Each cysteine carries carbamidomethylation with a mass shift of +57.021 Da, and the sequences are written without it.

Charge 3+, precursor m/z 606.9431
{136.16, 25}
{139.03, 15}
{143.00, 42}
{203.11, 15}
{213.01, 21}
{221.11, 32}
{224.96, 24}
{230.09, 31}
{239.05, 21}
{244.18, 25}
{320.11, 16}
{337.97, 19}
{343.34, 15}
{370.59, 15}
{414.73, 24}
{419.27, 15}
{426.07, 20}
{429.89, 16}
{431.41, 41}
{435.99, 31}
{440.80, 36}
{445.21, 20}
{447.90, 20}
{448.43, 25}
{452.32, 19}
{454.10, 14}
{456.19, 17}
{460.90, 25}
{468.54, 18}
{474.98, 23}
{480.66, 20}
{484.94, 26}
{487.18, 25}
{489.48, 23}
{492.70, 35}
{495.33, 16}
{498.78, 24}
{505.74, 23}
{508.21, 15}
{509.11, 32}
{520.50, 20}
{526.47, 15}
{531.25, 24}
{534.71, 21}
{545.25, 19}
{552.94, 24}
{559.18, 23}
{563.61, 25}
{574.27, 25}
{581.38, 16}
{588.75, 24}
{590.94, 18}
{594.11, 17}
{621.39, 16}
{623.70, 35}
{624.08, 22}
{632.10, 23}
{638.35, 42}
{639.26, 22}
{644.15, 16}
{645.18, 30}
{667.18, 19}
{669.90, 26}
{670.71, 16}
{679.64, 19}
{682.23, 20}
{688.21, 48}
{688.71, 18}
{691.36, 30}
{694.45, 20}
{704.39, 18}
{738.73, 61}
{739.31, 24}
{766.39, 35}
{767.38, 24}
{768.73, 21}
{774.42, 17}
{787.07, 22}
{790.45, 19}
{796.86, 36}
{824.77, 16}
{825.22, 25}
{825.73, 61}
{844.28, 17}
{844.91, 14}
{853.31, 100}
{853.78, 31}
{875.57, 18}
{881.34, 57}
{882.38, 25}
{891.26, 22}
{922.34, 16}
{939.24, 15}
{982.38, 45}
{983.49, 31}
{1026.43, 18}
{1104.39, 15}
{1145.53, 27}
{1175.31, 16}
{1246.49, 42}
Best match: LGGDTETYTDKEGNYR
How sure: confident, 99%
Could also be: none in contention
Precursor mass error: +0.4 ppm; Share of listed intensity explained: 31%; Cleavages seen: 13 of 15; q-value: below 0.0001; From protein: Alpha-1,4 glucan phosphorylase (Tery_0218, Q119W7); Residues: 205-220; Neutral mass: 1817.807 Da; Order not shown by the fragments: G3-D4, Y15-R16
Fragment ions:
136.16  imm. Y
143.00  a2
320.11  y2-H2O or y5²⁺
337.97  y2
419.27  b8²⁺
426.07  b5-H2O
452.32  y3
509.11  y4
623.70  y10²⁺
638.35  y5
639.26  y5+i
688.21  y11²⁺
738.73  y12²⁺
766.39  y6
824.77  y14²⁺
853.31  y15²⁺
881.34  y7
882.38  y7+i
982.38  y8
983.49  y8+i
1145.53  y9
1246.49  y10

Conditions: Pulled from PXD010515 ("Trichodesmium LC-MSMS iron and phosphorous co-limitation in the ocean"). Species: Trichodesmium erythraeum IMS101. Sample conditions: strain: IMS101. Digestion: trypsin. These spectra were measured on Orbitrap Fusion. Fragment masses are of low resolution, good to about 0.5 m/z.